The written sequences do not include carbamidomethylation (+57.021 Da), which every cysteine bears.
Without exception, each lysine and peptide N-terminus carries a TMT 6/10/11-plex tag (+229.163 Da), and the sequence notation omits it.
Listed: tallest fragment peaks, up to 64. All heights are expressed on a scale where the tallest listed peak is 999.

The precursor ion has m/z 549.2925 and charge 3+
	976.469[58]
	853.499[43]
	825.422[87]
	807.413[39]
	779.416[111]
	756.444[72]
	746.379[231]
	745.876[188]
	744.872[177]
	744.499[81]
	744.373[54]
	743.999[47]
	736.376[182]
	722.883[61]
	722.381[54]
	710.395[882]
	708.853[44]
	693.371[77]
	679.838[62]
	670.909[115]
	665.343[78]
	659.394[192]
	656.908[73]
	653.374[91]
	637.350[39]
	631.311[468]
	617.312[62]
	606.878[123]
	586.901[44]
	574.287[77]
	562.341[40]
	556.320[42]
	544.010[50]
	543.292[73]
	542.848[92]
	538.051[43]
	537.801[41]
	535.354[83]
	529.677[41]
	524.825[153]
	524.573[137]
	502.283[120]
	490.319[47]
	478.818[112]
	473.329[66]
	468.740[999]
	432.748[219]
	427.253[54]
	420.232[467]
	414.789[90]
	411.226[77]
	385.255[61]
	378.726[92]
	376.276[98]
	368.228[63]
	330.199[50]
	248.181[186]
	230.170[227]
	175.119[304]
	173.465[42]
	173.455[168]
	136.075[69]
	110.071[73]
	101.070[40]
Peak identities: 175.119 y1 +R, 385.255 y3 +PL, 556.320 y5 +GN, 653.374 y6 +P, 710.395 y7 +G, 825.422 y8 +D, 502.283 b3 +SQG, 665.343 b4 +Y, 411.226 b5++ +R, 468.740 b6++ +D, 574.287 b9++ +GPG, 631.311 b10++ +N, 679.838 b11++ +P, 736.376 b12++ +L, 368.228 y3-NH3, 693.371 y7-NH3, 807.413 y8-H2O, 427.253 b2-H2O, 976.469 b7-NH3, 637.350 a4, 543.292 p-H2O+++, 101.070 Q immonium, 136.075 Y immonium, 230.170 whole tag
Proposed peptide: SQGYRDGPGNPLR (almost certain, 99%)
Matched intensity: 51%
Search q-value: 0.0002
Taxon: Homo sapiens
Residues whose order the peaks leave open: S1-G3
Further peaks fit a co-eluting peptide: QKIQQQQPPPGEK/4 at m/z 549.08, with 376.276 y1, 562.341 y3, 659.394 y4, 756.444 y5, 853.499 y6

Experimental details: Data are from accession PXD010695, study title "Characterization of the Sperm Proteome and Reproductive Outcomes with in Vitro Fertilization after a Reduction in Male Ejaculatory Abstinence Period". The sample analysed here came from Homo sapiens. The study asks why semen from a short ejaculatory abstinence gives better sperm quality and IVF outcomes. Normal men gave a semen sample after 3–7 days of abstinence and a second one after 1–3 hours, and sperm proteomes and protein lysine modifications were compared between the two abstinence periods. Sample details: material: sperm from semen; clinical group: normal. Digestion enzyme: trypsin. These are HCD spectra acquired on Orbitrap Fusion.